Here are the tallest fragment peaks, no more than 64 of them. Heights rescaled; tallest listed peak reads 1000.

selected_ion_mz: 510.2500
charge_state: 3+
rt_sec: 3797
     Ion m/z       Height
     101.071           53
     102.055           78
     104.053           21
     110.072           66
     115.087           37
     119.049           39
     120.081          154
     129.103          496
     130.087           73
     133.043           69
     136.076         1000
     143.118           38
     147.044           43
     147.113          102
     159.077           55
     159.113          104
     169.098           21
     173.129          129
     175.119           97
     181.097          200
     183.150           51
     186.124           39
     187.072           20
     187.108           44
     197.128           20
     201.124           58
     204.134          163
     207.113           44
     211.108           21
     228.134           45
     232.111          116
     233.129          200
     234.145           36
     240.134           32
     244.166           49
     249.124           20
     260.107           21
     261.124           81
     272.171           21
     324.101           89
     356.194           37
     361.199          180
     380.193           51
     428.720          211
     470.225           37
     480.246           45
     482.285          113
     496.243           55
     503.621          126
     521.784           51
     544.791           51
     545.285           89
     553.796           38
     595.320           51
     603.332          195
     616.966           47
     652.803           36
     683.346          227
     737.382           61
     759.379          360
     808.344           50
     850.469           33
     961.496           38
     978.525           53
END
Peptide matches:
* YC[Carbamidomethyl]VQQLKEFEGK (confidence 0.90)
Mods: carbamidomethylation on C2
Chemical formula: C68H105N17O21S
Mass error: -7.2 ppm
Share of listed intensity explained: 55%
Bonds covered: 9 of 11
Observed mass: 1527.728 Da
Peaks accounted for: 101.071 is immonium Q; 102.055 is immonium E; 120.081 is immonium F; 129.103 is y1-H2O; 130.087 is y1-NH3; 133.043 is immonium C(cam); 136.076 is immonium Y; 147.113 is y1; 159.077 is int. EG-CO; 186.124 is y2-H2O; 187.072 is int. EG; 187.108 is y2-NH3; 204.134 is y2; 228.134 is int. VQ; 232.111 is y4-NH3²⁺; 260.107 is int. C[Carbamidomethyl]V; 324.101 is b2; 356.194 is int. VQQ; 480.246 is y4; 544.791 is y9-H2O²⁺; 545.285 is y9-NH3²⁺; 553.796 is y9²⁺; 603.332 is y10²⁺; 683.346 is y11²⁺; 737.382 is y6; 850.469 is y7; 961.496 is y8-NH3; 978.525 is y8

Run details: The specimen is from Homo sapiens. The sample: strain: K562; material: cytoplasmic fraction; extract: total protein; method: nanoLC-MS/MS Q Exactive Plus, data-dependent. Dissociation method: HCD.